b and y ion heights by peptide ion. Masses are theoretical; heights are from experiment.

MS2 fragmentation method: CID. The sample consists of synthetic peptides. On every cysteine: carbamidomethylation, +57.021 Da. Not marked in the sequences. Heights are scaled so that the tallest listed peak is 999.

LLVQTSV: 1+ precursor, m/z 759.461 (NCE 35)
227.175 <51> <b2>
306.166 <41> <y3>
326.244 <92> <b3>
434.225 <347> <y4>
454.302 <377> <b4>
533.293 <316> <y5>
555.350 <744> <b5>
642.382 <999> <b6>
646.377 <20> <y6>

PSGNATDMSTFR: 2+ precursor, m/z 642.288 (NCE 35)
185.092 <20> <b2>
242.114 <40> <b3>
322.187 <60> <y2>
356.156 <180> <b4>
378.671 <10> <y6 2+>
423.235 <120> <y3>
427.194 <200> <b5>
429.195 <40> <y7 2+>
464.713 <20> <y8 2+>
510.267 <440> <y4>
521.735 <50> <y9 2+>
528.241 <130> <b6>
550.245 <50> <y10 2+>
593.761 <90> <y11 2+>
756.334 <480> <y6>
774.309 <40> <b8>
857.382 <999> <y7>
861.341 <30> <b9>
928.419 <350> <y8>
1042.462 <120> <y9>
1099.484 <410> <y10>
1109.457 <20> <b11>
1186.516 <270> <y11>

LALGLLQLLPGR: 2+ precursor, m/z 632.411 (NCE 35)
232.140 <20> <y2>
329.193 <999> <y3>
355.234 <40> <b4>
442.277 <440> <y4>
468.318 <80> <b5>
540.350 <130> <y10 2+>
555.361 <140> <y5>
581.402 <110> <b6>
683.420 <190> <y6>
709.461 <100> <b7>
796.504 <170> <y7>
822.545 <400> <b8>
909.588 <30> <y8>
935.629 <739> <b9>
966.609 <60> <y9>
1032.682 <20> <b10>
1079.693 <10> <y10>

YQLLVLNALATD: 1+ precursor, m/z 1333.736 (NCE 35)
518.297 <20> <b4>
604.294 <20> <y6>
617.366 <90> <b5>
717.378 <40> <y7>
730.450 <90> <b6>
816.446 <40> <y8>
844.493 <100> <b7>
915.530 <440> <b8>
929.530 <120> <y9>
1028.614 <689> <b9>
1042.614 <60> <y10>
1099.651 <999> <b10>
1200.699 <859> <b11>

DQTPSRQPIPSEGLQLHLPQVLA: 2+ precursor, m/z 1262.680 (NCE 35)
527.319 <350> <y5>
640.403 <90> <y6>
668.828 <20> <b12 2+>
685.326 <50> <b6>
702.896 <10> <y13 2+>
777.462 <110> <y7>
807.964 <10> <y15 2+>
813.385 <110> <b7>
817.910 <30> <b15 2+>
856.491 <10> <y16 2+>
874.452 <60> <b16 2+>
890.546 <60> <y8>
910.438 <30> <b8>
920.520 <40> <y17 2+>
942.982 <539> <b17 2+>
998.571 <40> <y18 2+>
999.524 <939> <b18 2+>
1018.604 <30> <y9>
1023.522 <799> <b9>
1042.087 <20> <y19 2+>
1048.050 <80> <b19 2+>
1090.613 <320> <y20 2+>
1112.079 <380> <b20 2+>
1120.575 <40> <b10>
1131.688 <50> <y10>
1141.137 <110> <y21 2+>
1161.614 <579> <b21 2+>
1188.710 <190> <y11>
1205.166 <759> <y22 2+>
1207.607 <70> <b11>
1218.156 <999> <b22 2+>
1317.753 <20> <y12>
1336.649 <250> <b12>
1393.671 <40> <b13>
1404.785 <30> <y13>
1501.837 <619> <y14>
1506.755 <110> <b14>
1614.921 <20> <y15>
1634.813 <140> <b15>
1711.974 <100> <y16>
1747.897 <320> <b16>
1884.956 <260> <b17>
1998.040 <779> <b18>

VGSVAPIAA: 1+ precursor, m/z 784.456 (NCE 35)
371.229 <999> <y4>
414.235 <70> <b5>
442.266 <220> <y5>
511.287 <30> <b6>
541.334 <20> <y6>
624.372 <400> <b7>
628.366 <30> <y7>
695.409 <549> <b8>